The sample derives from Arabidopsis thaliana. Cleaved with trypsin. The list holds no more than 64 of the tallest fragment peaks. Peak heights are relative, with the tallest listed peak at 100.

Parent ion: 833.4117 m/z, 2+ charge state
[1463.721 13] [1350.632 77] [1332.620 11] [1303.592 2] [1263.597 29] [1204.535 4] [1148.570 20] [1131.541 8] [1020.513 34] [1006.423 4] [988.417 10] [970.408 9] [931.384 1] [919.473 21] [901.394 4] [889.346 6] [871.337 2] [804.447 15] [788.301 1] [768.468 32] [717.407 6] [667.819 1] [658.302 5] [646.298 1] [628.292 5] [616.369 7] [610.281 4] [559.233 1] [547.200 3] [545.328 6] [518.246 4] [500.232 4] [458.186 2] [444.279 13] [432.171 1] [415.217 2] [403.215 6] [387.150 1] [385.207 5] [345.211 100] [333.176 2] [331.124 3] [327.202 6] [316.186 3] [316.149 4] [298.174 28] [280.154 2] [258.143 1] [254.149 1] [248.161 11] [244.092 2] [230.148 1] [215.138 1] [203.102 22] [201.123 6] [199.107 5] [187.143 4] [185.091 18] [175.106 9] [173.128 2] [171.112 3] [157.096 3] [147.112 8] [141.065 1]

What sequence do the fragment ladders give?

Precursor at m/z 833.4117 and 2+, hence neutral mass 1664.809 Da.

y ladder as read from the C-terminus, with water plus a proton (19.018) as the base:
y1 147.112: +128.094 = K
y2 248.161: +101.049 = T
y3 345.211: +97.050 = P
y4 444.279: +99.068 = V
y5 545.328: +101.049 = T
y6 616.369: +71.041 = A
y7 717.407: +101.038 = T
y8 804.447: +87.040 = S
y9 919.473: +115.026 = D
y10 1020.513: +101.040 = T
y11 1148.570: +128.057 = Q
y12 1263.597: +115.027 = D
y13 1350.632: +87.035 = S
y14 1463.721: +113.089 = L/I
Mass difference, last y ion to MH+: 202.10 = tentatively A + M, or C + V, or T + T, order unknown

b ions read from the N-terminal end; the starting point is a proton (1.007):
b2 203.102: +202.095 = tentatively A + M, or C + V, or T + T, order unknown
b3 316.186: +113.084 = L/I
b4 403.215: +87.029 = S
b5 518.246: +115.031 = D
b6 646.298: +128.052 = Q

Sequence with mass gaps: <gap 202.095>LSDQTDSTATVPTK. I and L are not distinguished.

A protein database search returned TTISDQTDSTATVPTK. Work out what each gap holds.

Gap 202.095 -> TT (202.095)
The whole peptide comes to 1664.810 Da, against 1664.809 measured.

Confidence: 99%
Annotated peaks: 345.211 -> y3, 1350.632 -> y13, 1020.513 -> y10, 1263.597 -> y12, 298.174 -> b3-H2O, 203.102 -> b2, 919.473 -> y9, 1148.570 -> y11, 185.091 -> b2-H2O, 804.447 -> y8, 1463.721 -> y14, 444.279 -> y4, 1332.620 -> y13-H2O, 248.161 -> y2, 175.106 -> a2, 1131.541 -> y11-NH3, 147.112 -> y1, 616.369 -> y6, 403.215 -> b4, 201.123 -> internal IS, 327.202 -> y3-H2O, 717.407 -> y7, 545.328 -> y5, 199.107 -> internal PT, 628.292 -> b6-H2O, 385.207 -> b4-H2O, 500.232 -> b5-H2O, 518.246 -> b5, 187.143 -> internal TI-CO, 1204.535 -> b12-H2O, 316.149 -> internal ISD, 171.112 -> internal PT-CO, 331.124 -> internal SDQ, 316.186 -> b3, 1303.592 -> b13-H2O, 244.092 -> internal DQ, 173.128 -> internal IS-CO, 432.171 -> internal SDQT, 215.138 -> internal TI, 931.384 -> b9-H2O, 230.148 -> y2-H2O, 646.298 -> b6